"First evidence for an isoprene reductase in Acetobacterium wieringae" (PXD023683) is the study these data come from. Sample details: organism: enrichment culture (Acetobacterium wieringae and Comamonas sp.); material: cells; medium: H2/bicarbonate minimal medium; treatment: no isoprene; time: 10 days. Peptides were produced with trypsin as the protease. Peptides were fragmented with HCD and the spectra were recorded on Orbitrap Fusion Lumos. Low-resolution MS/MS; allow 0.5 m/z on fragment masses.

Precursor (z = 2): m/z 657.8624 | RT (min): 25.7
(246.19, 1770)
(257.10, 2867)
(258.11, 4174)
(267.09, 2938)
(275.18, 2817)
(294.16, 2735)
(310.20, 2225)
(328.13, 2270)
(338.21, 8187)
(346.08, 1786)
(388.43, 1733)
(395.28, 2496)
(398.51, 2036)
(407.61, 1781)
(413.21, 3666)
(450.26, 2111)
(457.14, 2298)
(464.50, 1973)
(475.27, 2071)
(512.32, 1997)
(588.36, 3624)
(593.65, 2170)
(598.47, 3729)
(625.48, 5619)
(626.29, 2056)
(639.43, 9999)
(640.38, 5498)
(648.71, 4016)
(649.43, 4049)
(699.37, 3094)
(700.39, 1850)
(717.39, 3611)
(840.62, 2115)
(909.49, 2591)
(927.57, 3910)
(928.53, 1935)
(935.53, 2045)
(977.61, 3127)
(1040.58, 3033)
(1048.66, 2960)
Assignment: EHAHIEPIIQK
Reliability: 0.99
Explained intensity: 51%
Bond coverage: 8 of 10
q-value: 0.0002
Observed mass: 1313.710 Da
Stretches of unproven order: P7-I8, Q10-K11
Assignments: 267.09 b2, 275.18 y2, 310.20 a3, 338.21 b3, 388.43 y3, 464.50 b8++, 475.27 b4, 588.36 b5, 593.65 y10++, 598.47 y5, 648.71 precursor-H2O++, 699.37 b6-H2O, 700.39 b6-H2O 13C, 717.39 b6, 840.62 y7, 909.49 b8-H2O, 927.57 b8, 928.53 b8 13C, 977.61 y8, 1040.58 b9, 1048.66 y9